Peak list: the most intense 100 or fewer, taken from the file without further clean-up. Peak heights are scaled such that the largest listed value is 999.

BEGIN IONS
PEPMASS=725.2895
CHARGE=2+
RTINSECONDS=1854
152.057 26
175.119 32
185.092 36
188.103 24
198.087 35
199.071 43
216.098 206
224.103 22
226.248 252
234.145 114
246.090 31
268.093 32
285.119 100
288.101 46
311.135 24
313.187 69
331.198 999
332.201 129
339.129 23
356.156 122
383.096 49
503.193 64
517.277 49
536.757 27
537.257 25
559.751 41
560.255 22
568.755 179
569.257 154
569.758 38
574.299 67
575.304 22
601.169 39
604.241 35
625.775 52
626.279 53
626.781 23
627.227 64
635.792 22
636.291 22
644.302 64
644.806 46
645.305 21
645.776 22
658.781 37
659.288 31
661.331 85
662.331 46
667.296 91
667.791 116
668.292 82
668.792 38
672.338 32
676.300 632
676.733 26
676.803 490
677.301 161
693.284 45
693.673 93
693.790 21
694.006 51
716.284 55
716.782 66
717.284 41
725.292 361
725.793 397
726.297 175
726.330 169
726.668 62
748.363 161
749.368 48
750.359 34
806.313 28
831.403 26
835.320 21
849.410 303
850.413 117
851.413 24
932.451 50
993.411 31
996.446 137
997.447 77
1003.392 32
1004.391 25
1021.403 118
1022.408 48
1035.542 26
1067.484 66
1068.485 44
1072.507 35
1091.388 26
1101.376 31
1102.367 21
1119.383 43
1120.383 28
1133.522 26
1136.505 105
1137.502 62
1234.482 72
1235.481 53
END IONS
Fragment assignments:
- 234.145: y2
- 331.198: y3
- 517.277: y4
- 574.299: y5
- 661.331: y6
- 748.363: y7
- 849.410: y8
- 996.446: y9
- 1067.484: y10
- 1234.482: y11
- 216.098: b2
- 383.096: b3
- 601.169: b5
- 1119.383: b10
- 313.187: y3-H2O
- 644.302: y6-NH3
- 831.403: y8-H2O
- 932.451: y9-CH4SO
- 1136.505: y11-H3PO4
- 568.755: y11-H3PO4++
- 625.775: y12-H3PO4++
- 198.087: b2-H2O
- 199.071: b2-NH3
- 285.119: b3-H3PO4
- 356.156: b4-H3PO4
- 503.193: b5-H3PO4
- 604.241: b6-H3PO4
- 835.320: b9-H3PO4
- 1021.403: b10-H3PO4
- 1101.376: b10-H2O
- 188.103: a2
- 1091.388: a10
- 676.300: p-H3PO4++
- 716.284: p-H2O++
- 716.782: p-NH3++
- 725.292: p++
- 185.092: internal PS
- 332.201: y3 isotope
- 569.257: y11-H3PO4++ isotope
- 569.758: y11-H3PO4++ 2nd isotope
- 575.304: y5 isotope
- 626.279: y12-H3PO4++ isotope
- 626.781: y12-H3PO4++ 2nd isotope
- 645.305: y6-NH3 isotope
- 662.331: y6 isotope
- 676.803: p-H3PO4++ isotope
- 677.301: p-H3PO4++ 2nd isotope
- 717.284: p-NH3++ isotope
- 725.793: p++ isotope
- 726.297: p++ 2nd isotope
- 749.368: y7 isotope
- 850.413: y8 isotope
- 851.413: y8 2nd isotope
- 997.447: y9 isotope
- 1022.408: b10-H3PO4 isotope
- 1068.485: y10 isotope
- 1120.383: b10 isotope
- 1137.502: y11-H3PO4 isotope
- 1235.481: y11 isotope
Proposed sequence: TNS[Phospho]AM[Oxidation]TSSGWPSK (prob. 99%)
Modifications: phosphorylation on S3 and oxidation on M5
Precursor error: +0.1 ppm
Share of listed intensity explained: 78%
Backbone bonds with an ion: 10 of 12
Order not fixed by the main ion series: T1-N2, S12-K13

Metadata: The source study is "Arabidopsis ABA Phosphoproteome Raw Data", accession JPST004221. Species sampled: Arabidopsis thaliana. Experimental condition: strain: Col-0; genotype: wild type; material: shoot; treatment: abscisic acid (ABA); dose: 50 µM; time: 90 min; extract: phosphopeptide enrichment (HAMMOC). The digesting enzyme was trypsin. Spectra were recorded on Q Exactive using HCD fragmentation.